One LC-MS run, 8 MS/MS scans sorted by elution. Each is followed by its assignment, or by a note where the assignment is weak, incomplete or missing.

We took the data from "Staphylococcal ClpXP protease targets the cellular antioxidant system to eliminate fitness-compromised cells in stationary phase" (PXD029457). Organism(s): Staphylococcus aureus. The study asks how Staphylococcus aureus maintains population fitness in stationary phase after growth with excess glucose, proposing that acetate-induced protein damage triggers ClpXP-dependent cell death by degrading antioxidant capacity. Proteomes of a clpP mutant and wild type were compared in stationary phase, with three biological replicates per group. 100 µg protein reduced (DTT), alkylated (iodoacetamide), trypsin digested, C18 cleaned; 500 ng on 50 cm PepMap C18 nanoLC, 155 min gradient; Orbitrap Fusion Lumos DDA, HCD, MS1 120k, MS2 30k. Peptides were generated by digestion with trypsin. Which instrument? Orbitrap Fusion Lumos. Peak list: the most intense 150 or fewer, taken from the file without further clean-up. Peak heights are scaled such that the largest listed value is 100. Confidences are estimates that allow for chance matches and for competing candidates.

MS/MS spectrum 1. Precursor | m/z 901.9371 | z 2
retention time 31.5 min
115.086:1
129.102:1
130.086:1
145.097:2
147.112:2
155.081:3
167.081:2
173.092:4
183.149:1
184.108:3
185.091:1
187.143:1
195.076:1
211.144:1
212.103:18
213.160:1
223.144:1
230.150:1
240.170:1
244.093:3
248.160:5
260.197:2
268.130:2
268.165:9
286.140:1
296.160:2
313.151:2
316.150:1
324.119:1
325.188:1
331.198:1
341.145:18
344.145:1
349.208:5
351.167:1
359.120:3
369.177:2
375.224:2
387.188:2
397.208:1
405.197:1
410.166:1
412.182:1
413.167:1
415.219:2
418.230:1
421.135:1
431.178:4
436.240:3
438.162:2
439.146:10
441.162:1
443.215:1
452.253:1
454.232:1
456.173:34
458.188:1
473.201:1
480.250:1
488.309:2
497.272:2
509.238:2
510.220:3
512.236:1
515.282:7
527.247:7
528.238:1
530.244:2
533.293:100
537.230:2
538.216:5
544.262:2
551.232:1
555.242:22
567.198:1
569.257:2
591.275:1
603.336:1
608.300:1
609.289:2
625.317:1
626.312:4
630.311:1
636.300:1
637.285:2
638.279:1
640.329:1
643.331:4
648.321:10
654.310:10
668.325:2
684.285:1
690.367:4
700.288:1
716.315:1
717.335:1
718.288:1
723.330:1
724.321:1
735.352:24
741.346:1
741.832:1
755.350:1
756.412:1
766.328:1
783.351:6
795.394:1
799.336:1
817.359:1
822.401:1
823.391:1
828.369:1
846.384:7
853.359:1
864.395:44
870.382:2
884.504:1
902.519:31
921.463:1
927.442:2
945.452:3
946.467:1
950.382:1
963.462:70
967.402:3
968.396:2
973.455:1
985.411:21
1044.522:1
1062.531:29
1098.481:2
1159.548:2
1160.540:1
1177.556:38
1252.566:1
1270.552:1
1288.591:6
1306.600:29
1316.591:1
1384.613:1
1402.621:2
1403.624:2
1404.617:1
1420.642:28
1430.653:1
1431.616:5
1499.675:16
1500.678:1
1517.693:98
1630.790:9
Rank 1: ATLPNEDVVESDPSTTK
Certainty: high, 99%
Error: +0.8 ppm
Cleavages seen: 15 of 16
Source protein: Small ribosomal subunit protein bS1 (rpsA, Q99U14)
Assigned peaks: y1-H2O = 129.102; y1-NH3 = 130.086; a2 = 145.097; y1 = 147.112; b2-H2O = 155.081; internal PS-H2O = 167.081; b2 = 173.092; internal LP-CO = 183.149; internal PN-CO = 184.108; internal PS = 185.091; internal LP = 211.144; internal PN = 212.103; y2-H2O = 230.150; internal NE = 244.093; y2 = 248.160; internal PST-H2O = 268.130; b3-H2O = 268.165; internal PST = 286.140; internal VES = 316.150; internal LPN = 325.188; y3-H2O = 331.198; internal PNE = 341.145; internal EDV = 344.145; y3 = 349.208; internal NED = 359.120; internal PSTT = 387.188; internal VVES = 415.219; y4-H2O = 418.230; internal VESD = 431.178; y4 = 436.240; internal EDVV = 443.215; internal LPNE = 454.232; internal PNED = 456.173; internal NEDV = 458.188; b5-NH3 = 480.250; b5 = 497.272; y5-H2O = 515.282; y5 = 533.293; internal PNEDV = 555.242; b6-H2O = 608.300; b6-NH3 = 609.289; b6 = 626.312; y6-H2O = 630.311; y6 = 648.321; internal PNEDVV = 654.310; y7-H2O = 717.335; b7-H2O = 723.330; b7-NH3 = 724.321; y7 = 735.352; b7 = 741.346; b8-H2O = 822.401; y8-H2O = 846.384; y8 = 864.395; b9-H2O = 921.463; y9-H2O = 945.452; y9 = 963.462; y10-H2O = 1044.522; y10 = 1062.531; y11-H2O = 1159.548; y11 = 1177.556; b12-H2O = 1252.566; y12-H2O = 1288.591; y12 = 1306.600; y13-H2O = 1402.621; y13-H2O isotope = 1403.624; y13-H2O 2nd isotope = 1404.617; y13 = 1420.642; y14-H2O = 1499.675; y14-H2O isotope = 1500.678; y14 = 1517.693; y15 = 1630.790

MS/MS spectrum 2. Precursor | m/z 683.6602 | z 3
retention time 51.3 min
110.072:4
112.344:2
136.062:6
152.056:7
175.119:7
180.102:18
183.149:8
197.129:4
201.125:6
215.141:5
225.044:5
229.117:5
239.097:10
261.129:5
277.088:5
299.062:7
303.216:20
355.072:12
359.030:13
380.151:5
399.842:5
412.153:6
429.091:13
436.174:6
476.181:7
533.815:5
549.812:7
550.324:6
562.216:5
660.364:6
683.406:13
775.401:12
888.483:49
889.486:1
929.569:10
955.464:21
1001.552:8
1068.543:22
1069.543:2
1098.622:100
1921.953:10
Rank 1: LM[Oxidation]DADM[Oxidation]NQPILDELDKR
Certainty: high, 99%
Error: +1.6 ppm
Cleavages seen: 9 of 16
Source protein: Coenzyme A disulfide reductase (cdr, Q99VC0)
Assigned peaks: y1 = 175.119; b2-CH4SO = 197.129; internal LD-CO = 201.125; internal LD = 229.117; b2 = 261.129; y2 = 303.216; y9++ = 549.812; b5 = 562.216; y5 = 660.364; y6 = 775.401; y7 = 888.483; y7 isotope = 889.486; y8 = 1001.552; y9 = 1098.622

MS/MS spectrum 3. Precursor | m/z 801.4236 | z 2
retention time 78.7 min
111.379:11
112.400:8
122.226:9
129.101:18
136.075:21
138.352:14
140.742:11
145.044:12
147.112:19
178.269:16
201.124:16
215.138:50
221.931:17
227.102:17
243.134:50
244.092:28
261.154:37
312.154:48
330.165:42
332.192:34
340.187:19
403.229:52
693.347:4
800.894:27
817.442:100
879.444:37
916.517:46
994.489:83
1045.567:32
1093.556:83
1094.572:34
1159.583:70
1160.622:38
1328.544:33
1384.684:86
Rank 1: LESLNEVTEAIAANK
Certainty: high, 99%
Error: +1.1 ppm
Cleavages seen: 10 of 14
Assigned peaks: y1-H2O = 129.101; y1 = 147.112; internal SL = 201.124; a2 = 215.138; b2 = 243.134; internal NE = 244.092; y2 = 261.154; b3-H2O = 312.154; b3 = 330.165; y3 = 332.192; y4 = 403.229; y8 = 817.442; y9 = 916.517; y10 = 1045.567; y11 = 1159.583

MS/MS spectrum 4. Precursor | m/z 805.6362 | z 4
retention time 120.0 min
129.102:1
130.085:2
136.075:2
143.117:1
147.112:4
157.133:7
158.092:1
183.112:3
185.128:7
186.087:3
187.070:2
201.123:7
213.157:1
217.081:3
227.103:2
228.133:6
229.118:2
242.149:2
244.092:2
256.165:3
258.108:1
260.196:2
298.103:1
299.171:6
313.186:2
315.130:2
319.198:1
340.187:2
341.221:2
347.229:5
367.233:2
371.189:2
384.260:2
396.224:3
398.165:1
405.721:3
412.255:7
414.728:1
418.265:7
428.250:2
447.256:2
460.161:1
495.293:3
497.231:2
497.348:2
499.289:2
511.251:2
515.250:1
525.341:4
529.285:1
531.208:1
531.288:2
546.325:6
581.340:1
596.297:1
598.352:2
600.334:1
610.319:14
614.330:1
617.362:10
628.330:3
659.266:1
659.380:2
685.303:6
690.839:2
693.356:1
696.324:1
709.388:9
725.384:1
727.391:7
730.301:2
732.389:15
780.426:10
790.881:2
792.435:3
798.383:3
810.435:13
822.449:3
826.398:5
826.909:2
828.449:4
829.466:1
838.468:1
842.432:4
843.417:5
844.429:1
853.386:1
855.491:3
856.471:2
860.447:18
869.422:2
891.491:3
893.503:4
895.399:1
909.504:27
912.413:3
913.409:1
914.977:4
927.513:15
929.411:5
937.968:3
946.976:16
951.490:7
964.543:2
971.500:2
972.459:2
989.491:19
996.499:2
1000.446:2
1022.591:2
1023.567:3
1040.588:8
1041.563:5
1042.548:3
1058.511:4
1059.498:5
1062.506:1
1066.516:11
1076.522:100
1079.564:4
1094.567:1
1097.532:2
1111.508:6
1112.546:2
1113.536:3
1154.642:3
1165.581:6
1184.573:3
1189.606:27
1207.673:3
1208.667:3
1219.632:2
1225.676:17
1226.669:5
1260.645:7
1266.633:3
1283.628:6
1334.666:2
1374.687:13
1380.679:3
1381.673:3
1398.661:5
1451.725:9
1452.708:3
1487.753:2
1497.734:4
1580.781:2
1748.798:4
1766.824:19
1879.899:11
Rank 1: EVPELTDEIANELDAEANTVDEYKENLR
Certainty: fairly high, 90%
Error: +1.7 ppm
Cleavages seen: 15 of 27
Source protein: Trigger factor (tig, P66934)
Assigned peaks: immonium Y = 136.075; y1-NH3 = 158.092; a2 = 201.123; b2 = 229.118; y4 = 531.288; y5 = 659.380; y11++ = 690.839; y13++ = 790.881; y6 = 822.449; y14++ = 826.398; b8-H2O = 895.399; y7 = 951.490; y8 = 1066.516; b10 = 1097.532; y9 = 1165.581; y10 = 1266.633; y11 = 1380.679; y11 isotope = 1381.673; y12 = 1451.725; y13 = 1580.781; y15-H2O = 1748.798; y15 = 1766.824; y16 = 1879.899
Likely also present: LAGEGTVVTVLNAISEQDAQASIK, 3+, precursor 805.43. Ions: y1 = 147.112; b2 = 185.128; b3 = 242.149; y2 = 260.196; y3 = 347.229; b4 = 371.189; y4 = 418.265; y5 = 546.325; y6 = 617.362; b7 = 628.330; y7 = 732.389; b9 = 828.449; y8 = 860.447; b10 = 927.513; y9 = 989.491; y10 = 1076.522; b12 = 1154.642; y11 = 1189.606; b13 = 1225.676; y12 = 1260.645; y13 = 1374.687

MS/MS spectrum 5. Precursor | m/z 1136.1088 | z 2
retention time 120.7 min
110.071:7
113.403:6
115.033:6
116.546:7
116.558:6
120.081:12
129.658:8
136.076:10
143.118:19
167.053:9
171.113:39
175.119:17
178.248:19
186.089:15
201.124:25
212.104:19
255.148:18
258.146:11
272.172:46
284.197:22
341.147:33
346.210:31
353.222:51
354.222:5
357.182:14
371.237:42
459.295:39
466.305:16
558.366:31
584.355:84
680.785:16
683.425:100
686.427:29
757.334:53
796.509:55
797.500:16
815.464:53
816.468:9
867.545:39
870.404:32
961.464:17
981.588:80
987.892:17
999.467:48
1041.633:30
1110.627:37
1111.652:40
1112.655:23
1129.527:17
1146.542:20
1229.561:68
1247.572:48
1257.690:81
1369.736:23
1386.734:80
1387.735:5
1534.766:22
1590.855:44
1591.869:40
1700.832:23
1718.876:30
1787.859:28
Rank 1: AVLSLSDSEQEALIEQVIAQK
Certainty: fairly high, 90%
Error: +1.1 ppm
Cleavages seen: 8 of 20
Assigned peaks: a2 = 143.118; b2 = 171.113; y2-NH3 = 258.146; b3 = 284.197; y3 = 346.210; b4-H2O = 353.222; b4-H2O isotope = 354.222; y4 = 459.295; b5-H2O = 466.305; y5 = 558.366; y6 = 686.427; y7 = 815.464; y7 isotope = 816.468; y9 = 1041.633

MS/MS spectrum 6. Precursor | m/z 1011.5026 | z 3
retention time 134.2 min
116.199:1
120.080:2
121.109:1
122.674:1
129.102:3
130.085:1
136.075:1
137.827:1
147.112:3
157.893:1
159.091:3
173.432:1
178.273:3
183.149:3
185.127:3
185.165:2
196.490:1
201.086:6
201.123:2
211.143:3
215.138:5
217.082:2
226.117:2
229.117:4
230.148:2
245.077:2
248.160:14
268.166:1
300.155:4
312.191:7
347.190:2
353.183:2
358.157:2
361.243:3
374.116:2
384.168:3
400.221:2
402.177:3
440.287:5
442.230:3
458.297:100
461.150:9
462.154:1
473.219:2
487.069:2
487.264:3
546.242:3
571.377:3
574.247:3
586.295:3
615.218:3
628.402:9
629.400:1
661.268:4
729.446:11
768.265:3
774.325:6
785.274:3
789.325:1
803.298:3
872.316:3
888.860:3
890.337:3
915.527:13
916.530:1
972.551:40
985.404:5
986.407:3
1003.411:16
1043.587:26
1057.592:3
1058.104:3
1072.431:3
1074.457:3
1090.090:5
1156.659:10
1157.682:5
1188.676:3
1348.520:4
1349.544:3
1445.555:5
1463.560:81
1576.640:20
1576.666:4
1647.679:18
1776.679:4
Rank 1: NAQNGMSTSLSEEDIAEVIAGWTGIPLTK
Certainty: fairly high, 90%
Error: +1.7 ppm
Cleavages seen: 12 of 28
Source protein: ATP-dependent Clp protease ATP-binding subunit ClpC (clpC, Q99W78)
Assigned peaks: y1-H2O = 129.102; y1-NH3 = 130.085; y1 = 147.112; immonium W = 159.091; internal IP-CO = 183.149; internal IA = 185.127; internal AE = 201.086; internal SL = 201.123; internal IP = 211.143; internal LT = 215.138; internal SE = 217.082; internal DI = 229.117; y2-H2O = 230.148; internal ED = 245.077; y2 = 248.160; internal GIP = 268.166; internal DIA = 300.155; internal PLT = 312.191; internal EDI = 358.157; y3 = 361.243; internal EED = 374.116; internal GWTG = 402.177; y4-H2O = 440.287; y4 = 458.297; internal SEED = 461.150; internal SEED isotope = 462.154; y5 = 571.377; y6 = 628.402; y6 isotope = 629.400; y7 = 729.446; y8 = 915.527; y8 isotope = 916.530; y9 = 972.551; y10 = 1043.587; b11-NH3 = 1074.457; y11 = 1156.659; b13 = 1349.544

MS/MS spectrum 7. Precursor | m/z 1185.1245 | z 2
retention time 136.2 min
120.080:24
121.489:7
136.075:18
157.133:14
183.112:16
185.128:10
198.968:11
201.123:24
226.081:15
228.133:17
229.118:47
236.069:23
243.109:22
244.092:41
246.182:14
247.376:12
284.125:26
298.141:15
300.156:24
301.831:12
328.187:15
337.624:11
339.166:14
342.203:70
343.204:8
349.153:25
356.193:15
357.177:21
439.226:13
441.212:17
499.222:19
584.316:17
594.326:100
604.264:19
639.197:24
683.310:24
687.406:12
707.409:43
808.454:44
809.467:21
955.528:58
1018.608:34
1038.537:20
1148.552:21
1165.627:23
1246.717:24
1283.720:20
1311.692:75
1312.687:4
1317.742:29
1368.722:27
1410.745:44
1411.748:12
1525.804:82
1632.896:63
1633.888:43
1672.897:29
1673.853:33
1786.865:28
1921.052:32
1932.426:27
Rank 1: LDILNQFDVENIFTISNFVK
Certainty: high, 99%
Error: +1.3 ppm
Cleavages seen: 10 of 19
Assigned peaks: immonium F = 120.080; a2 = 201.123; internal EN-H2O = 226.081; internal LN = 228.133; b2 = 229.118; internal NQ = 243.109; internal EN = 244.092; y2 = 246.182; internal ENI-H2O = 339.166; b3 = 342.203; b3 isotope = 343.204; internal SNF = 349.153; internal LNQ = 356.193; internal ENI = 357.177; y5 = 594.326; y6 = 707.409; y7 = 808.454; y8 = 955.528; y10-NH3 = 1165.627; y11 = 1311.692; y11 isotope = 1312.687; y12 = 1410.745; y12 isotope = 1411.748; y13 = 1525.804

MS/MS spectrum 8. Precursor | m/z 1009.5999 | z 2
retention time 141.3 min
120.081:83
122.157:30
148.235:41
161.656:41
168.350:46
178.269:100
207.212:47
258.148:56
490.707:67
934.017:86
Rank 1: SIGVASVLVGTLIGFGLLSSK
Certainty: low, 60%
Assigned peaks: immonium F = 120.081; b3 = 258.148